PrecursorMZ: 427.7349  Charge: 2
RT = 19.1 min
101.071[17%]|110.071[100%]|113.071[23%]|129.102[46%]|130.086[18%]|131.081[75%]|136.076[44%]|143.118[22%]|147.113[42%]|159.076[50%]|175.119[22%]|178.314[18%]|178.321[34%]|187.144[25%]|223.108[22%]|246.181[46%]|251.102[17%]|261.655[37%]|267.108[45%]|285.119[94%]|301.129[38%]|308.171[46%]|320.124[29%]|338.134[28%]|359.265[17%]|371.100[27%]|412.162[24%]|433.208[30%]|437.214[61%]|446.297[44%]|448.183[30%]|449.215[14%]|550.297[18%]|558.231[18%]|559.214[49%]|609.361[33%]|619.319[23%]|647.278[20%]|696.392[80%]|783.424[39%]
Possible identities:
1. ASSYSIVK (confidence 0.99)
Mods: none; Formula: C38H63N9O13; Calculated monoisotopic mass: 853.4545 Da; Matched intensity: 40%; Backbone bonds with an ion: 7 of 7; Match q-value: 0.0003
Fragment matches: y1-H2O 129.102, y1-NH3 130.086, a2 131.081, Y immonium 136.076, y1 147.113, b2 159.076, y2 246.181, int. SSY-H2O 320.124, int. SSY 338.134, y3 359.265, y4 446.297, y5 609.361, y6 696.392, y7 783.424
Probably co-isolated: AVHELSAQYHE, 3+, precursor 428.54. Ions: y2 285.119, b3 308.171, b4 437.214, y3 448.183, b5 550.297, y5 647.278

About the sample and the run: Recorded for this sample: organism: Homo sapiens; method: Orbitrap Fusion Lumos, trypsin digest, EThcD. Protease used: trypsin. Acquired with HCD fragmentation.